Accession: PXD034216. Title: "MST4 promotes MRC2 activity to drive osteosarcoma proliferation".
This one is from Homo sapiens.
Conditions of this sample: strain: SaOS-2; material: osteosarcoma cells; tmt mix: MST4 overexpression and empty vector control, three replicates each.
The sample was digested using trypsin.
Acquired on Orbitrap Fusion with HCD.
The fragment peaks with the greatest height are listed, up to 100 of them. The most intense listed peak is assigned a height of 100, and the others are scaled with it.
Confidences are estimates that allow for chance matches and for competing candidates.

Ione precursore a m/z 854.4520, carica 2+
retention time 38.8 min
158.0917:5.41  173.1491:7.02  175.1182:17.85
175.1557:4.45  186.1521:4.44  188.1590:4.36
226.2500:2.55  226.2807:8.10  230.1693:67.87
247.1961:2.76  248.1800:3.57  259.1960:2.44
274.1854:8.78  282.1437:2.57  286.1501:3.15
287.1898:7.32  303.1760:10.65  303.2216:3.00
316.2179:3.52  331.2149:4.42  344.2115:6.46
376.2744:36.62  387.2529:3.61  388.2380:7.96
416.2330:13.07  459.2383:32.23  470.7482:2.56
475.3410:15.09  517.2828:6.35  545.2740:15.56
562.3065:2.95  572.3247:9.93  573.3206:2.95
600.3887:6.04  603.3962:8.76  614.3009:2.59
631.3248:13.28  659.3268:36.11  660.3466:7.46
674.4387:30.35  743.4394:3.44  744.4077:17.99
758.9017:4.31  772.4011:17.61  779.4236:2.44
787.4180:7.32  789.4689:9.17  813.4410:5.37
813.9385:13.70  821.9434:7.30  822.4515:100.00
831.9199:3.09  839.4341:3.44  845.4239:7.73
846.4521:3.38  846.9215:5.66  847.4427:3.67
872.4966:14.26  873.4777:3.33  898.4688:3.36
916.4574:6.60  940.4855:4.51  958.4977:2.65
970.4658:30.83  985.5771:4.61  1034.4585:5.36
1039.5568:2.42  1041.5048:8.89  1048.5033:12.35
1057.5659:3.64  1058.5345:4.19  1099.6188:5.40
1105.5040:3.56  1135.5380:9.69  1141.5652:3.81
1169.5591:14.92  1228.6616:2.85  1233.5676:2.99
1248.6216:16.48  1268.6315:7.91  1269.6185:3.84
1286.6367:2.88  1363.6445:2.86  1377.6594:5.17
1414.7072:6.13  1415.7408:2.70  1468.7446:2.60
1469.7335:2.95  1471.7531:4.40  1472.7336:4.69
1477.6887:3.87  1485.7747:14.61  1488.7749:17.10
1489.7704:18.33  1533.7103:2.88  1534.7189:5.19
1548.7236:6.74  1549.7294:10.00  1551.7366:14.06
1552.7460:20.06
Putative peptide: [TMT6plex]-GEENLM[Oxidation]DAQVK[TMT6plex]
Confidence in the match: confident
Molecular formula: C66[13C]8H124N16[15N]2O25S | Error: -1.2 ppm | Backbone bonds with an ion: 10 of 10 | Taxon: Homo sapiens | Precursor neutral mass: 1706.889 Da | Order not fixed by the main ion series: none
Ions assigned: 230.1693 intact tag; 259.1960 a1; 287.1898 b1; 376.2744 y1; 388.2380 a2; 416.2330 b2; 475.3410 y2; 517.2828 a3; 545.2740 b3; 573.3206 y8-H2O 2+; 603.3962 y3; 631.3248 a4; 659.3268 b4; 674.4387 y4; 744.4077 a5; 772.4011 b5; 789.4689 y5; 822.4515 precursor-CH4SO 2+; 872.4966 y6-CH4SO; 970.4658 b7-CH4SO; 1034.4585 b7; 1041.5048 b8-CH4SO; 1105.5040 b8; 1169.5591 b9-CH4SO; 1228.6616 y9-CH4SO; 1233.5676 b9; 1268.6315 b10-CH4SO